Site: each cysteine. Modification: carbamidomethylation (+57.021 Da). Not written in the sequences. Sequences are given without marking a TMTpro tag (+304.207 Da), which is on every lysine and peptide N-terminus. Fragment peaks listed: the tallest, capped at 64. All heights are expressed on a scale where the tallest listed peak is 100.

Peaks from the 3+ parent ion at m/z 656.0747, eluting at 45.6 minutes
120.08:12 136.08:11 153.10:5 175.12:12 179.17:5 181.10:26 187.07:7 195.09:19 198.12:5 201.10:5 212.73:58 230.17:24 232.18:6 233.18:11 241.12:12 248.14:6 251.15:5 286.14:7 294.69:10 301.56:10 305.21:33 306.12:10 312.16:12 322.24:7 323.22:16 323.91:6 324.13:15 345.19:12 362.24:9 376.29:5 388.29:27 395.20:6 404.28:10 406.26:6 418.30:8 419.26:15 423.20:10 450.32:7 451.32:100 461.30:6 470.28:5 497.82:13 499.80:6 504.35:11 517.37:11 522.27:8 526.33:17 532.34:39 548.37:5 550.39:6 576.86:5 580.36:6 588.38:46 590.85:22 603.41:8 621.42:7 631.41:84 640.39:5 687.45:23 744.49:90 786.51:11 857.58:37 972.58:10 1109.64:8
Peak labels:
- 187.07: int(GE)
- 195.09: int(HG)
- 251.15: int(IH)
- 286.14: int(GEV)
- 294.69: y2^2+
- 305.21: intact tag
- 306.12: int(HGE-18)
- 324.13: int(HGE)
- 362.24: b1
- 419.26: b2
- 423.20: int(HGEV)
- 451.32: y1
- 497.82: b7^2+
- 504.35: a3
- 526.33: b8^2+
- 532.34: b3
- 588.38: y2
- 590.85: b9^2+
- 603.41: a4
- 631.41: b4
- 640.39: b10^2+
- 687.45: y3
- 744.49: b5
- 786.51: y4
- 857.58: b6
- 972.58: y6
- 1109.64: y7
Potential peptides:
  GGLVLIHGEVVHK 99%
Modifications: only the fixed ones
Formula: C78[13C]14H154N20[15N]4O22
Bond coverage: 12 of 12
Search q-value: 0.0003
Protein's organism: Rattus norvegicus
Stretches of unproven order: none

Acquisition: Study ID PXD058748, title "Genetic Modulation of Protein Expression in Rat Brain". The specimen is from Rattus norvegicus. Sample conditions: material: whole brain. For digestion, trypsin was used. Spectra were acquired by HCD fragmentation; the instrument was Orbitrap Fusion.